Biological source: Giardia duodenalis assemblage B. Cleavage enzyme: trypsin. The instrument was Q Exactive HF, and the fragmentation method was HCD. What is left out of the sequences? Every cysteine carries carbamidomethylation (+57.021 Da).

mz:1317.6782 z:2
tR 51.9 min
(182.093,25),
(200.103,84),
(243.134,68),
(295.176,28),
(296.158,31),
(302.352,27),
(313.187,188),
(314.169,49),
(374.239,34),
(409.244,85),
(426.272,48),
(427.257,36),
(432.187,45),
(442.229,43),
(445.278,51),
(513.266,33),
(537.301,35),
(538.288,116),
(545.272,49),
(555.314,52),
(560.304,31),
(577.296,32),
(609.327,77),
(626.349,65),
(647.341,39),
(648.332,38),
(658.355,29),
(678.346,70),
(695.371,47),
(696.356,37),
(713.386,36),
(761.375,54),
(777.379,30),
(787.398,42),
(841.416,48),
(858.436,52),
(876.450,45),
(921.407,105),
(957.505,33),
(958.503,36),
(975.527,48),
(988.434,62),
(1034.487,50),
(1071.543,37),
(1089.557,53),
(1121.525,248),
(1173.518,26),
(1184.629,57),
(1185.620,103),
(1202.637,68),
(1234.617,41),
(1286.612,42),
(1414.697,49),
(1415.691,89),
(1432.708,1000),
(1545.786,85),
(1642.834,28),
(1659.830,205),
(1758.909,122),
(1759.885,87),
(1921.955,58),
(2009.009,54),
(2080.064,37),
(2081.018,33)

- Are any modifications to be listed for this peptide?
  The answer is no.

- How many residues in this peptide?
  24 residues.

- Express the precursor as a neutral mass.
  2633.342 Da = 2 × (m/z − 1.00728).

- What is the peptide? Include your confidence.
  {"QAILEASYVNIPTISLCNSDANLK": 0.99}

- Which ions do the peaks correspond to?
  182.093 -> b2-H2O+; 200.103 -> b2+; 243.134 -> int LE; 295.176 -> b3-H2O+; 296.158 -> b3-NH3+; 313.187 -> b3+; 314.169 -> int LEA; 374.239 -> y3+; 409.244 -> b4-NH3+; 426.272 -> b4+; 427.257 -> int AILE; 445.278 -> y4+; 537.301 -> b5-H2O+; 538.288 -> b5-NH3+; 555.314 -> b5+; 560.304 -> y5+; 609.327 -> b6-NH3+; 626.349 -> b6+; 647.341 -> y6+; 695.371 -> b7-H2O+; 696.356 -> b7-NH3+; 713.386 -> b7+; 761.375 -> y7+; 858.436 -> b8-H2O+; 876.450 -> b8+; 921.407 -> y8+; 957.505 -> b9-H2O+; 958.503 -> b9-NH3+; 975.527 -> b9+; 1034.487 -> y9+; 1071.543 -> b10-H2O+; 1089.557 -> b10+; 1121.525 -> y10+; 1184.629 -> b11-H2O+; 1185.620 -> b11-NH3+; 1202.637 -> b11+; 1234.617 -> y11+; 1414.697 -> y13-H2O+; 1415.691 -> y13-NH3+; 1432.708 -> y13+; 1545.786 -> y14+; 1642.834 -> y15-NH3+; 1659.830 -> y15+; 1758.909 -> y16+; 1921.955 -> y17+; 2009.009 -> y18+; 2080.064 -> y19+

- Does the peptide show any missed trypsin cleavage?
  Missed cleavages: none.

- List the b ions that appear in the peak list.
  b2, b3, b4, b5, b6, b7, b8, b9, b10 and b11.